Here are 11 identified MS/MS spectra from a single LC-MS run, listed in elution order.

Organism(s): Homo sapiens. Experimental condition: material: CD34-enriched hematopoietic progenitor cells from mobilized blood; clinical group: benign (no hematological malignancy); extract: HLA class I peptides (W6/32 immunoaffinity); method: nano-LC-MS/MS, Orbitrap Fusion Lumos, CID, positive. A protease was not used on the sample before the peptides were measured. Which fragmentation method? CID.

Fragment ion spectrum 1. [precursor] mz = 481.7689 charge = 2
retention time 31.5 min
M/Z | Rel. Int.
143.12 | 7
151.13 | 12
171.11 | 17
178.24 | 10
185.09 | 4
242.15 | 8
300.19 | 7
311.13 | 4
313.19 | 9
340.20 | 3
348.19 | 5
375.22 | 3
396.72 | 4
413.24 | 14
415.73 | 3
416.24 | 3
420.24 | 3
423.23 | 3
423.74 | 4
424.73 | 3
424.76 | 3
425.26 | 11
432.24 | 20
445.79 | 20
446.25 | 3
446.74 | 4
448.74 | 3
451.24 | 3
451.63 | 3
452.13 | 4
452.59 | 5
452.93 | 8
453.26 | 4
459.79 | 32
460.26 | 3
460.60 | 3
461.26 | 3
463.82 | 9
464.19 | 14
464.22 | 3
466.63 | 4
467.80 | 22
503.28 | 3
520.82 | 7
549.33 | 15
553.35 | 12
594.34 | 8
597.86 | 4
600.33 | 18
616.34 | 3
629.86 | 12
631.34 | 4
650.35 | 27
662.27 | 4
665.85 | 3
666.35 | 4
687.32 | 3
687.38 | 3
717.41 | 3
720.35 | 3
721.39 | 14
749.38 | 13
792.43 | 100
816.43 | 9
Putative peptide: AVAAFQVEK [0.99]
Calculated mass: 961.5233 Da; Precursor mass error: -0.0 ppm; Intensity explained: 36%; Cleavages seen: 8 of 8; Measured neutral mass: 961.523 Da
Peak annotations:
143.12 → a(2)
171.11 → b(2)
242.15 → b(3)
313.19 → b(4)
375.22 → y(3)
396.72 → y(7)(2+)
446.25 → y(8)(2+)
503.28 → y(4)
650.35 → y(5)
687.38 → b(7)
721.39 → y(6)
792.43 → y(7)
816.43 → b(8)

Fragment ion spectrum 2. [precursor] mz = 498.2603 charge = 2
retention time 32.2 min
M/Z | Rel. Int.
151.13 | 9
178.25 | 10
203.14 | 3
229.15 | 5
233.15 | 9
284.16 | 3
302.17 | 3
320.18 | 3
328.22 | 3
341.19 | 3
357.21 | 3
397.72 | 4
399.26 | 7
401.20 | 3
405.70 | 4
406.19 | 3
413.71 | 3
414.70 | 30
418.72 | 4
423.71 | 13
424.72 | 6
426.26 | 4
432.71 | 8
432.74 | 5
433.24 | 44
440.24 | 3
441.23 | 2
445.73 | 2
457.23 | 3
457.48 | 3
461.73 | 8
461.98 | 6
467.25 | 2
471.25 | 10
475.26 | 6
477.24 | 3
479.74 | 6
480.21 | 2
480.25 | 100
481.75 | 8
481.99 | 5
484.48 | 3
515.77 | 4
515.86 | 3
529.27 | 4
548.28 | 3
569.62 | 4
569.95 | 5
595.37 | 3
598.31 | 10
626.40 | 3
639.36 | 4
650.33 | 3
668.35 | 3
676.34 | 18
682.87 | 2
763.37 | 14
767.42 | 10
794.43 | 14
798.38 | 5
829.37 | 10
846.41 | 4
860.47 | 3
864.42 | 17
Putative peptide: SPRSTFSTL [0.99]
Calculated mass: 994.5084 Da; Precursor mass error: -2.3 ppm; Intensity explained: 20%; Cleavages seen: 5 of 8; Measured neutral mass: 994.506 Da
Peak annotations:
233.15 → y(2)
302.17 → y(3)-18
320.18 → y(3)
341.19 → b(3)
423.71 → b(8)-18(2+)
432.71 → b(8)(2+)
445.73 → y(8)-18(2+)
467.25 → y(4)
529.27 → b(5)
676.34 → b(6)
763.37 → b(7)
846.41 → b(8)-18
864.42 → b(8)

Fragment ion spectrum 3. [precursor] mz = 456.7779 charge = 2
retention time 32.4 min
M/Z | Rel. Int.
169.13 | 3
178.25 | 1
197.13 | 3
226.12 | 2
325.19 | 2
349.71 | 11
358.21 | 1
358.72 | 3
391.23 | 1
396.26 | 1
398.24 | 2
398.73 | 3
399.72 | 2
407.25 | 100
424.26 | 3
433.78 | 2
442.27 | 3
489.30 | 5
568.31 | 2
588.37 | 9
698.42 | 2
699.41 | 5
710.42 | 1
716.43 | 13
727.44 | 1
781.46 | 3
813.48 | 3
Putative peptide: VPQVKASAL [0.99]
Calculated mass: 911.5440 Da; Precursor mass error: -3.0 ppm; Intensity explained: 94%; Cleavages seen: 6 of 8; Measured neutral mass: 911.541 Da
Peak annotations:
169.13 → a(2)
197.13 → b(2)
226.12 → int. PQ
325.19 → b(3)
349.71 → y(7)-18(2+)
358.21 → int. KASA
358.72 → y(7)(2+)
391.23 → b(8)(2+)
396.26 → a(4)
398.24 → y(8)-18(2+)
398.73 → y(8)-17(2+)
407.25 → y(8)(2+)
424.26 → b(4)
489.30 → y(5)
588.37 → y(6)
698.42 → y(7)-18
699.41 → y(7)-17
710.42 → b(7)
716.43 → y(7)
781.46 → b(8)
813.48 → y(8)

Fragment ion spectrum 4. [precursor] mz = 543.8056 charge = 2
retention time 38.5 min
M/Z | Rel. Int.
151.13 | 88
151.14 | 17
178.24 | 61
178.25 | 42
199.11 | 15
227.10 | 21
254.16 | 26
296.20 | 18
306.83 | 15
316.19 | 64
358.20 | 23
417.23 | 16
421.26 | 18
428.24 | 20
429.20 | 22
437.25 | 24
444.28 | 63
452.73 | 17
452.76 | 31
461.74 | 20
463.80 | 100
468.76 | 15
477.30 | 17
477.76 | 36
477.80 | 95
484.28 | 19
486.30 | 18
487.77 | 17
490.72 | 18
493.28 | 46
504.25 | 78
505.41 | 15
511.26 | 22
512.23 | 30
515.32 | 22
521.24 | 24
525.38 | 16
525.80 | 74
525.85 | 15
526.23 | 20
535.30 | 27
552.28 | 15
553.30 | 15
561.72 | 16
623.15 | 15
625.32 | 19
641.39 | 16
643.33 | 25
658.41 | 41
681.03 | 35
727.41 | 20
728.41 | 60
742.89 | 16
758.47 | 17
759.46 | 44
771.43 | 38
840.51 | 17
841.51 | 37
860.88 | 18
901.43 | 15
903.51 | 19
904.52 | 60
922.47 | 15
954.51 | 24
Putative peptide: TPETTLKPSL [0.99]
Calculated mass: 1085.5968 Da; Precursor mass error: -0.2 ppm; Intensity explained: 23%; Cleavages seen: 6 of 9; Measured neutral mass: 1085.597 Da
Peak annotations:
199.11 → b(2)
316.19 → y(3)
429.20 → b(4)
444.28 → y(4)
484.28 → y(9)-18(2+)
493.28 → y(9)(2+)
512.23 → b(5)-18
625.32 → b(6)-18
641.39 → y(6)-17
643.33 → b(6)
658.41 → y(6)
759.46 → y(7)
771.43 → b(7)

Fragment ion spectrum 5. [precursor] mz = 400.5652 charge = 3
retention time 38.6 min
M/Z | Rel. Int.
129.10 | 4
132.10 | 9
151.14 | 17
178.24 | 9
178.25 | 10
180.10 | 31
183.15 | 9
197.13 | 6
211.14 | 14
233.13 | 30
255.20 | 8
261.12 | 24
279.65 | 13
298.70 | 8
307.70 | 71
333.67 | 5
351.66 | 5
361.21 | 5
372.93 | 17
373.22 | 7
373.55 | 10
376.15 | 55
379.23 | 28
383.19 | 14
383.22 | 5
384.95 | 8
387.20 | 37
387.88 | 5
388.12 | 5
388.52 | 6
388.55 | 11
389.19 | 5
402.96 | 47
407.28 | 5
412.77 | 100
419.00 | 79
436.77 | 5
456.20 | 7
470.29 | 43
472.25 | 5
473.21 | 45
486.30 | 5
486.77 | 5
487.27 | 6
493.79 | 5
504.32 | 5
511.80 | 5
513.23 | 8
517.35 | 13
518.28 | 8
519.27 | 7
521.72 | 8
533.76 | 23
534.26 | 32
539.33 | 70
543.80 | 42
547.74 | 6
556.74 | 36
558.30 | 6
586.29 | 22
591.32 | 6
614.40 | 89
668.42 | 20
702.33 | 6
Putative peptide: IM[Oxidation]DPLPLRTK [0.99]
Calculated mass: 1198.6744 Da; Precursor mass error: -0.5 ppm; Intensity explained: 46%; Cleavages seen: 6 of 9; Measured neutral mass: 1198.674 Da
Peak annotations:
129.10 → y(1)-18
183.15 → int. PL-28
197.13 → b(2)-64
211.14 → int. PL
261.12 → b(2)
298.70 → y(5)-18(2+)
307.70 → y(5)(2+)
376.15 → b(3)
379.23 → precursor-64(3+)
412.77 → y(7)(2+)
470.29 → y(8)(2+)
473.21 → b(4)
511.80 → y(9)-64(2+)
517.35 → y(4)
543.80 → y(9)(2+)
558.30 → a(5)
586.29 → b(5)
614.40 → y(5)

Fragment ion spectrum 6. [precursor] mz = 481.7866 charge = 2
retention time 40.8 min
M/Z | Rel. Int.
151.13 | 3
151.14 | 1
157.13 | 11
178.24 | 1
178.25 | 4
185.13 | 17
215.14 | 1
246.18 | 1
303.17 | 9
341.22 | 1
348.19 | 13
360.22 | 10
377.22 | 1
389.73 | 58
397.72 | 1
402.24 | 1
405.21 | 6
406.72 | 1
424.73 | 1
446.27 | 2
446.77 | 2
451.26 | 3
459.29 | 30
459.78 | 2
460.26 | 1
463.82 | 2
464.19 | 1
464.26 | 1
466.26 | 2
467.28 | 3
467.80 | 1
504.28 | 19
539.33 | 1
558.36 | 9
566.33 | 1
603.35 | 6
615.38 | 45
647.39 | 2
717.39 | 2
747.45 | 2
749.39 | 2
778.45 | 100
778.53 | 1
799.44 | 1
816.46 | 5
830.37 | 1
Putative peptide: ALYGVVNVK [0.99]
Calculated mass: 961.5597 Da; Precursor mass error: -1.1 ppm; Intensity explained: 86%; Cleavages seen: 8 of 8; Measured neutral mass: 961.559 Da
Peak annotations:
157.13 → a(2)
185.13 → b(2)
246.18 → y(2)
348.19 → b(3)
360.22 → y(3)
377.22 → a(4)
389.73 → y(7)(2+)
405.21 → b(4)
446.27 → y(8)(2+)
459.29 → y(4)
504.28 → b(5)
558.36 → y(5)
603.35 → b(6)
615.38 → y(6)
717.39 → b(7)
778.45 → y(7)
799.44 → b(8)-17
816.46 → b(8)

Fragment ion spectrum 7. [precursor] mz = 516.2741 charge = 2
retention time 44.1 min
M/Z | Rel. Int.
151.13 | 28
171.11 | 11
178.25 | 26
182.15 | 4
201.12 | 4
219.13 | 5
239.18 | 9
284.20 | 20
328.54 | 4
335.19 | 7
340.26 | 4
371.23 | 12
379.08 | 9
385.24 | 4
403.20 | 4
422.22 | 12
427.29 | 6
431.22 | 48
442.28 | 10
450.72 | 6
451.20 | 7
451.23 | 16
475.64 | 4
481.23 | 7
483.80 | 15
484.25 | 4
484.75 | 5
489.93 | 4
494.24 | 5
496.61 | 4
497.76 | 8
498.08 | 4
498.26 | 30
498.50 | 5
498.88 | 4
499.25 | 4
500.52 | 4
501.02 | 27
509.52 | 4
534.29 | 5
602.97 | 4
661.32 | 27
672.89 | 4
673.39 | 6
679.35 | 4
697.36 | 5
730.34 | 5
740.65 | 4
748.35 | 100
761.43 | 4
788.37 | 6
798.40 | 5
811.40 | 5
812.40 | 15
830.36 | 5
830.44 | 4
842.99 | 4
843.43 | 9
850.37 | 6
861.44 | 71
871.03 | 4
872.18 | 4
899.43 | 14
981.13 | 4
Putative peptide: GLLSYYTSK [0.99]
Calculated mass: 1030.5335 Da; Precursor mass error: +0.1 ppm; Intensity explained: 53%; Cleavages seen: 6 of 8; Measured neutral mass: 1030.534 Da
Peak annotations:
171.11 → b(2)
201.12 → int. LS
284.20 → b(3)
335.19 → y(3)
371.23 → b(4)
422.22 → y(7)-18(2+)
431.22 → y(7)(2+)
481.23 → y(4)-17
498.26 → y(4)
534.29 → b(5)
661.32 → y(5)
679.35 → b(6)-18
697.36 → b(6)
730.34 → y(6)-18
748.35 → y(6)
798.40 → b(7)
843.43 → y(7)-18
861.44 → y(7)

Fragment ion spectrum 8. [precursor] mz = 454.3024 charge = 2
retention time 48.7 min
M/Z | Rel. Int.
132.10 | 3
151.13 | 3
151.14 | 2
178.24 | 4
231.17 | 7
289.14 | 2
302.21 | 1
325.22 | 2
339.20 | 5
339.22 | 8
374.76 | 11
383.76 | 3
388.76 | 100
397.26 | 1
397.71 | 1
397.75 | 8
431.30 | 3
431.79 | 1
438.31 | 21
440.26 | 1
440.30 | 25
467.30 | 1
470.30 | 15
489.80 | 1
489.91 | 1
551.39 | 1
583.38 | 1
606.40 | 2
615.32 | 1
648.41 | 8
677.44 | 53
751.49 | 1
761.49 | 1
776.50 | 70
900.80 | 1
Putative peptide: KPVIPAAVL [0.99]
Calculated mass: 906.5902 Da; Precursor mass error: +0.0 ppm; Intensity explained: 78%; Cleavages seen: 5 of 8; Measured neutral mass: 906.590 Da
Peak annotations:
132.10 → y(1)
231.17 → y(2)
302.21 → y(3)
325.22 → b(3)
339.20 → int. PAAV
339.22 → b(7)(2+)
388.76 → b(8)(2+)
438.31 → b(4)
470.30 → y(5)
583.38 → y(6)
606.40 → b(6)
677.44 → b(7)
776.50 → b(8)

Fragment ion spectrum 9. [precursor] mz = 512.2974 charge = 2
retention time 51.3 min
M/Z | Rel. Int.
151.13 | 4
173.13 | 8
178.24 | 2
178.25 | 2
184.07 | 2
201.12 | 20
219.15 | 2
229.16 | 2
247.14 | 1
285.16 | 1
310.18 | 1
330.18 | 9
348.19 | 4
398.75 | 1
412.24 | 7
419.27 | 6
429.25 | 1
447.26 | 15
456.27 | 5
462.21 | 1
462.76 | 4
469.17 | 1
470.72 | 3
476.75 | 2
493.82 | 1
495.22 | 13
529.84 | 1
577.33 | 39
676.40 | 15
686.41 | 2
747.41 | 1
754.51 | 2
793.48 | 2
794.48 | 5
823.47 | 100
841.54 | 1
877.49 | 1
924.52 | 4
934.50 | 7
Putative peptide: VTFVPGLYK [0.99]
Calculated mass: 1022.5801 Da; Precursor mass error: +0.2 ppm; Intensity explained: 80%; Cleavages seen: 6 of 8; Measured neutral mass: 1022.580 Da
Peak annotations:
173.13 → a(2)
201.12 → b(2)
219.15 → int. FV-28
247.14 → int. FV
310.18 → y(2)
330.18 → b(3)-18
348.19 → b(3)
412.24 → y(7)(2+)
419.27 → a(4)
429.25 → b(4)-18
447.26 → b(4)
462.76 → y(8)(2+)
577.33 → y(5)
676.40 → y(6)
823.47 → y(7)
877.49 → b(8)
924.52 → y(8)

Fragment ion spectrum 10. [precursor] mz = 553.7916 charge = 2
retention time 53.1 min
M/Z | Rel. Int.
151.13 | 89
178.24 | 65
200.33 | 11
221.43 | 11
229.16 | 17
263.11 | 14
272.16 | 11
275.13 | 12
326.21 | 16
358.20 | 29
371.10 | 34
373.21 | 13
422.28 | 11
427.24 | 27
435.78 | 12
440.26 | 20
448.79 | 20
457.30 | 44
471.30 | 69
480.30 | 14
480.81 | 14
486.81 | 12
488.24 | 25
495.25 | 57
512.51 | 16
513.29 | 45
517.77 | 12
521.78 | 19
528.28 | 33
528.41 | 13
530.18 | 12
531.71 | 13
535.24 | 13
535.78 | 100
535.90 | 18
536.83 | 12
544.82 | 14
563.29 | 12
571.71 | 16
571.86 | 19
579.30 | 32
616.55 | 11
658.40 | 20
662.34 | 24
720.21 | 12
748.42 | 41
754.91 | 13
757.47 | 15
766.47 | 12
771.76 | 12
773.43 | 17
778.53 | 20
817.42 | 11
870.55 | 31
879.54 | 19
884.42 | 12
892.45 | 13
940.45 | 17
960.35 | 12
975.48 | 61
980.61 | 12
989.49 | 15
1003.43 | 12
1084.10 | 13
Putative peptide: VPMVTTSTGTL [0.90]
Calculated mass: 1105.5689 Da; Precursor mass error: -0.2 ppm; Intensity explained: 16%; Cleavages seen: 3 of 10; Measured neutral mass: 1105.569 Da
Peak annotations:
272.16 → y(3)-18
373.21 → y(4)-18
427.24 → b(4)
528.28 → b(5)
579.30 → y(6)
662.34 → y(7)-18
892.45 → y(9)-18
975.48 → b(10)
989.49 → y(10)-18

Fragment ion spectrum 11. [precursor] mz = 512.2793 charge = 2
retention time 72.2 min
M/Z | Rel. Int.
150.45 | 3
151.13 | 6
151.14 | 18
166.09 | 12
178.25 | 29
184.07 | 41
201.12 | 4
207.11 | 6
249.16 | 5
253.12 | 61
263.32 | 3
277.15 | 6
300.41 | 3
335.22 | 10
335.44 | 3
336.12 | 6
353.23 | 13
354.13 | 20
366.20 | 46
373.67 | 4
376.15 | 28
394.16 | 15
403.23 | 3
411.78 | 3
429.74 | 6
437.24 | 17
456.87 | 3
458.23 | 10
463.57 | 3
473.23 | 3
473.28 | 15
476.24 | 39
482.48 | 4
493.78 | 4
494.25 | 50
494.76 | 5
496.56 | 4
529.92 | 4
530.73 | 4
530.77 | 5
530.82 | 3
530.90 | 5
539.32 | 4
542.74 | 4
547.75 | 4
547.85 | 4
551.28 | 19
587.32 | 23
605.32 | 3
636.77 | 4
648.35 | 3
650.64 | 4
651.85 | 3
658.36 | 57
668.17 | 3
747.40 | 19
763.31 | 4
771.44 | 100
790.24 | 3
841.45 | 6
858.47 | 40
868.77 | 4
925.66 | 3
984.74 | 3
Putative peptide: IYPVNAISF [0.99]
Calculated mass: 1022.5437 Da; Precursor mass error: +0.4 ppm; Intensity explained: 50%; Cleavages seen: 6 of 8; Measured neutral mass: 1022.544 Da
Peak annotations:
166.09 → y(1)
201.12 → int. IS
249.16 → a(2)
253.12 → y(2)
277.15 → b(2)
366.20 → y(3)
437.24 → y(4)
473.28 → b(4)
551.28 → y(5)
587.32 → b(5)
658.36 → b(6)
747.40 → y(7)
771.44 → b(7)
841.45 → b(8)-17
858.47 → b(8)